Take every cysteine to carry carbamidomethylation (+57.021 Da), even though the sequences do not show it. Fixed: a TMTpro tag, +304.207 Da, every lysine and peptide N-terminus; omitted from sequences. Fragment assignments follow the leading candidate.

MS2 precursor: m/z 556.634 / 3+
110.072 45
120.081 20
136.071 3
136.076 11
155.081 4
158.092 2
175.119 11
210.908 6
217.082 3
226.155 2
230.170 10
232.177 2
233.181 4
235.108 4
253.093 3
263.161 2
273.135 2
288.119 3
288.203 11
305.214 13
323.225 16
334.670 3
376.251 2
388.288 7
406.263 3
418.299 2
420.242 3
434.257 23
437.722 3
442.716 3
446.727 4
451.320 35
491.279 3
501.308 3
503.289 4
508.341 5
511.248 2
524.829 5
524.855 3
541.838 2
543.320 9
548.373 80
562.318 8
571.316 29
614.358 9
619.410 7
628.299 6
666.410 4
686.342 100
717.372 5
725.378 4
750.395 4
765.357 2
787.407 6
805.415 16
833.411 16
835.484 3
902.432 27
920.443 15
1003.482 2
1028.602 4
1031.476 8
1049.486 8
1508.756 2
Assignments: immonium H = 110.072; immonium F = 120.081; SE internal = 217.082; FS internal = 235.108; HD internal = 253.093; SEA internal = 288.119; whole tag = 305.214; b3-H2O 2+ = 334.670; a1 = 406.263; b1 = 434.257; y1 = 451.320; a2 = 543.320; y2 = 548.373; b2 = 571.316; y3 = 619.410; b3 = 686.342; a4 = 805.415; b4 = 833.411; y5 = 835.484; b5-H2O = 902.432; b5 = 920.443; b6-H2O = 1031.476; b6 = 1049.486
Top hit: EHDFSEAPK - 0.99
Elemental formula: C62[13C]14H116N14[15N]4O23
Monoisotopic mass: 1666.8812 Da
Bond coverage: 8 of 8
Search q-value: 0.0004
Source protein: Myosin-binding protein C, cardiac-type (LOC103059827, A0A9F2QZM3)
Precursor neutral mass: 1666.880 Da

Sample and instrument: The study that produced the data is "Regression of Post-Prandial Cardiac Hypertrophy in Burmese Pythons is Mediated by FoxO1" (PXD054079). Sample origin: Python bivittatus. Sample details: material: heart ventricle tissue; mixed: pooled feeding timepoints (TMT multiplex). Digest: trypsin. Instrument of acquisition: Q Exactive HF-X. Where isotope peaks gave a fragment's charge, it was converted to its singly charged m/z.